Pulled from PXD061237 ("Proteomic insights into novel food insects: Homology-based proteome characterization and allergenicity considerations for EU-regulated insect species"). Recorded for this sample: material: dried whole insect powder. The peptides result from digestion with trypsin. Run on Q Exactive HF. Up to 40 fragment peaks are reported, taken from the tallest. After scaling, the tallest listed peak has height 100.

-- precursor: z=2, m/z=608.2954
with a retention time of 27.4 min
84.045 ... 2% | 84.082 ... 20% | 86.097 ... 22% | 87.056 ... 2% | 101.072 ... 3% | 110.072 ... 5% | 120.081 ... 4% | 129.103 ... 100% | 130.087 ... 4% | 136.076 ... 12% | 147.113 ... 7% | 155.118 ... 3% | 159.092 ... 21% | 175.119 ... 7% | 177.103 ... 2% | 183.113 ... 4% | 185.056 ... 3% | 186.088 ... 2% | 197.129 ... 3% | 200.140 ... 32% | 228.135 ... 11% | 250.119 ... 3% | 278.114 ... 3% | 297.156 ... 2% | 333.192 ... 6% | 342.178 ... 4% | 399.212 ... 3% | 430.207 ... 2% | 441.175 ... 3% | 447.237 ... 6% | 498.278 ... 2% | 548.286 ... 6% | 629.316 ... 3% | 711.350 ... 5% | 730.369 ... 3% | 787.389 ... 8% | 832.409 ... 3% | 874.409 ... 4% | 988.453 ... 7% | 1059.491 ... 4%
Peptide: [+57.0215]-VANYYTNWK (prob. 85%)
Mods: carbamidomethylation on the N-terminus | Elemental formula: C57H78N14O16 | Mass error: +3.5 ppm | Intensity explained: 76% | Protein match: Vitellogenin B (A0A4Y5R7W2)
Identified fragments: K-17 immonium (84.082) | N immonium (87.056) | a1 (129.103) | y1-17 (130.087) | Y immonium (136.076) | y1 (147.113) | W immonium (159.092) | AN internal (186.088) | a2 (200.140) | b2 (228.135) | NY-28 internal (250.119) | NY internal (278.114) | y2 (333.192) | b3 (342.178) | y3-17 (430.207) | NYY internal (441.175) | y3 (447.237) | y4 (548.286) | y5 (711.350) | y6 (874.409) | y7 (988.453) | y8 (1059.491)